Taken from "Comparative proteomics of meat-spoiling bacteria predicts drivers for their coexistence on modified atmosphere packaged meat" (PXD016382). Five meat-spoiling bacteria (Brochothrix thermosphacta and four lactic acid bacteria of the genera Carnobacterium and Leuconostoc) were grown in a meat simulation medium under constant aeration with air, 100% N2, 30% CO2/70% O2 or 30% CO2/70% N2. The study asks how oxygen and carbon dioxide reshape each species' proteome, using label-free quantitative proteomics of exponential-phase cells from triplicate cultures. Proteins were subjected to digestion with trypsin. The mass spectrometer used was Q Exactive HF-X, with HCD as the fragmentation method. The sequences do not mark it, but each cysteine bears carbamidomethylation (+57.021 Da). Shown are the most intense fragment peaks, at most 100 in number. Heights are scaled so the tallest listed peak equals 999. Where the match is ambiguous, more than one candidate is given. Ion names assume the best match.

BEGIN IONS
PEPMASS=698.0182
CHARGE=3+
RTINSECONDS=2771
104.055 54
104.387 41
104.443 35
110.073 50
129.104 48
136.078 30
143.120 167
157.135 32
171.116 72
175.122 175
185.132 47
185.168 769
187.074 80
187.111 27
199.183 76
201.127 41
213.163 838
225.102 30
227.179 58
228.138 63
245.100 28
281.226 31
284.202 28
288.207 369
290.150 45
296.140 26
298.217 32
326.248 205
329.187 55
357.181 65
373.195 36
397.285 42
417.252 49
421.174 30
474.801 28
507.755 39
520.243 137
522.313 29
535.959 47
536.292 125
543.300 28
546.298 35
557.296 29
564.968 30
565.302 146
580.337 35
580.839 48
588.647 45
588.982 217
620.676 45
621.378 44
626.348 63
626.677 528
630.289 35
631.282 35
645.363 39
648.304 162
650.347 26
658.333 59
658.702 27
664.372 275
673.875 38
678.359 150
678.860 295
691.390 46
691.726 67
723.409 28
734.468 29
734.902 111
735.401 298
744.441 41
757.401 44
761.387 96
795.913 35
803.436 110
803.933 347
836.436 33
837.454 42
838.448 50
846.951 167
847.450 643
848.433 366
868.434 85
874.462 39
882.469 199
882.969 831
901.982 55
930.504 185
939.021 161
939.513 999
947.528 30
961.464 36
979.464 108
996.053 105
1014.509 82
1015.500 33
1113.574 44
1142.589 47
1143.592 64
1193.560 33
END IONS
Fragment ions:
  175.122 y1
  290.150 y2
  520.243 y4
  648.304 y5
  761.387 y6
  848.433 y7
  979.464 y8
  1193.560 y10
  868.434 y15++
  961.464 y17++
  171.116 b2
  228.138 b3
  357.181 b4
  1014.509 b10
  507.755 b10++
  1113.574 b11
  557.296 b11++
  630.289 y5-H2O
  631.282 y5-NH3
  836.436 y15-CH4SO++
  143.120 a2
  329.187 a4
  104.055 imm. M
Call: GLGEPM[+15.9949]KGIDVMSLQTEDR 0.90
Chemical formula: C86H146N24O32S2
Calculated monoisotopic mass: 2090.9976 Da
Precursor error: +16.8 ppm
Cleavages seen: 12 of 18
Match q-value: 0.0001
Stretches of unproven order: G1-L2, P5-I9, T16-E17